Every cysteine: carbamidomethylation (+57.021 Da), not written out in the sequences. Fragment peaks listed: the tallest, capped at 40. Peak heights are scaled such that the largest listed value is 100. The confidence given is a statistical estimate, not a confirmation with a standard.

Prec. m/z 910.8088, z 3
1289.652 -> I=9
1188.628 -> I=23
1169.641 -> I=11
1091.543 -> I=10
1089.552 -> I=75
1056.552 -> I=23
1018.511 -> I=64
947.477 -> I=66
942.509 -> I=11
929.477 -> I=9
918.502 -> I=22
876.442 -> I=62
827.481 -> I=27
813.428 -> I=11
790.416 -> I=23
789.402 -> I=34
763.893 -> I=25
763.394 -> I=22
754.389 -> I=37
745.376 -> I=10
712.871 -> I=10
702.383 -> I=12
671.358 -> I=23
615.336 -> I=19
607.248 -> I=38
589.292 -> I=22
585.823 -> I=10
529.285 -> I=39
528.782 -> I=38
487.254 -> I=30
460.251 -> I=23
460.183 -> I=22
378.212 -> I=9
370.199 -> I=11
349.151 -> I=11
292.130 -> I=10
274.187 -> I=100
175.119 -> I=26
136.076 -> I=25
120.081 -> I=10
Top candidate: HIHVQLVNDLNGTTVAAASSIEADVR
Match probability: 99%
Formula: C116H192N36O40 | Calculated mass: 2729.4097 Da | Precursor mass error: -1.9 ppm | Share of listed intensity explained: 73% | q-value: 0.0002 | Order taken from the database: H1-Q5, L6-V7, N8-D9, N11-T13, A23-D24
Matched peaks:
1289.652 -> I=9 "y13"
1188.628 -> I=23 "y12"
1169.641 -> I=11 "b10"
1091.543 -> I=10 "none"
1089.552 -> I=75 "y11"
1056.552 -> I=23 "b9"
1018.511 -> I=64 "y10"
947.477 -> I=66 "y9"
942.509 -> I=11 "none"
929.477 -> I=9 "y9-H2O"
918.502 -> I=22 "none"
876.442 -> I=62 "y8"
827.481 -> I=27 "b7"
813.428 -> I=11 "none"
790.416 -> I=23 "y7+i"
789.402 -> I=34 "y7"
763.893 -> I=25 "b14-NH3(2+)+i"
763.394 -> I=22 "b14-NH3(2+)"
754.389 -> I=37 "none"
745.376 -> I=10 "none"
712.871 -> I=10 "b13-NH3(2+)"
702.383 -> I=12 "y6"
671.358 -> I=23 "none"
615.336 -> I=19 "b5"
607.248 -> I=38 "none"
589.292 -> I=22 "y5"
585.823 -> I=10 "none"
529.285 -> I=39 "b9(2+)+i"
528.782 -> I=38 "b9(2+)"
487.254 -> I=30 "none"
460.251 -> I=23 "y4"
460.183 -> I=22 "none"
378.212 -> I=9 "none"
370.199 -> I=11 "b3-H2O"
349.151 -> I=11 "none"
292.130 -> I=10 "none"
274.187 -> I=100 "y2"
175.119 -> I=26 "y1"
136.076 -> I=25 "none"
120.081 -> I=10 "none"

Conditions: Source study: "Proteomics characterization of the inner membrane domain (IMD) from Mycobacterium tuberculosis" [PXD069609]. Species of origin: Mycobacterium tuberculosis TBR27. Experimental condition: material: inner membrane domain fraction; medium: Middlebrook 7H9 with OADC. Digestion was done with trypsin. Instrument = Q Exactive.